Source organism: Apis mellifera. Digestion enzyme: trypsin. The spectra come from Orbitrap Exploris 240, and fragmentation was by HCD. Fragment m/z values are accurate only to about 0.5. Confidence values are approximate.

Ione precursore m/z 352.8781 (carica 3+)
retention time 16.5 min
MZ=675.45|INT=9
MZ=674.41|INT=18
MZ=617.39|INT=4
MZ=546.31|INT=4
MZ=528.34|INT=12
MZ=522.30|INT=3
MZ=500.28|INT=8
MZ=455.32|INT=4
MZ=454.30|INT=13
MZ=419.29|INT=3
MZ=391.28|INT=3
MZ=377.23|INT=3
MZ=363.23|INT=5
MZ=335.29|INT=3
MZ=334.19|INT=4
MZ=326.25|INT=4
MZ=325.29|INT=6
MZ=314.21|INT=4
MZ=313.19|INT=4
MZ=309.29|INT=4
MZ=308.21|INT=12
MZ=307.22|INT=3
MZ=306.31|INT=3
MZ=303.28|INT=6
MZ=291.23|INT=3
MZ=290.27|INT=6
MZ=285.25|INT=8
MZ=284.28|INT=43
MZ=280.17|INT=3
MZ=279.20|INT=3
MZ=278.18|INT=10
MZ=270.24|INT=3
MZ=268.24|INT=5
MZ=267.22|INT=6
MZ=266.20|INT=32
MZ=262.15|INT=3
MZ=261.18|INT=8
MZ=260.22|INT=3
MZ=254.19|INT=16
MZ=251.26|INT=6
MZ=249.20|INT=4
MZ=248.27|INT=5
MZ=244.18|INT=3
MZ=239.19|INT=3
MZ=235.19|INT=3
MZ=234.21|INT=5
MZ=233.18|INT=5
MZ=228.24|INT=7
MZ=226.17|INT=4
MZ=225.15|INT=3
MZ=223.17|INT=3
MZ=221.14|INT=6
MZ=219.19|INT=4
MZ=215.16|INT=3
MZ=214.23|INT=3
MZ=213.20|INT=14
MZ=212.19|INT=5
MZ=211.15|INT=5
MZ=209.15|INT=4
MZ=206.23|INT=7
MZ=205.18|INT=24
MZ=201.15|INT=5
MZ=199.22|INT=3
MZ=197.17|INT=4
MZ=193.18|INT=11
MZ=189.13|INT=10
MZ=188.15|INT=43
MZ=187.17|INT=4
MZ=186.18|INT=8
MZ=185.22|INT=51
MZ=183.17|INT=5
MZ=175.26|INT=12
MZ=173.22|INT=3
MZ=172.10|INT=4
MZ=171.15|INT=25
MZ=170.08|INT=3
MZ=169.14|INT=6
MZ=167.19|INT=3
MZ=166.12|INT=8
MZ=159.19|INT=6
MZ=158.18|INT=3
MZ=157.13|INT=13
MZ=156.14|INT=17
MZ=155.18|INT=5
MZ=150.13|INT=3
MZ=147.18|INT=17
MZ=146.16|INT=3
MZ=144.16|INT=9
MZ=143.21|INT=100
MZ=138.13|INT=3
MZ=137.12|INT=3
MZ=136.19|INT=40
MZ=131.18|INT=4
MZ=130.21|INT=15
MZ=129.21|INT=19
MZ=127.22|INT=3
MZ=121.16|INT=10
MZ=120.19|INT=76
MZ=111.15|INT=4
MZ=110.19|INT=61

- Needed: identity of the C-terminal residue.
  Lysine [K].

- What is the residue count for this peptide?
  The peptide has 10 residues.

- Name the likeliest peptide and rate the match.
  LVAVGYGIHK
Conf.: 99%

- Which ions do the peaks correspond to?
  147.18 y1; 454.30 y4; 617.39 y5; 674.41 y6; 213.20 b2; 129.21 y1-H2O; 185.22 a2; 266.20 y2-H2O or b3-H2O; 284.28 b3 or y2; 110.19 Imm-H; 136.19 Imm-Y; 455.32 y4 13C; 675.45 y6 13C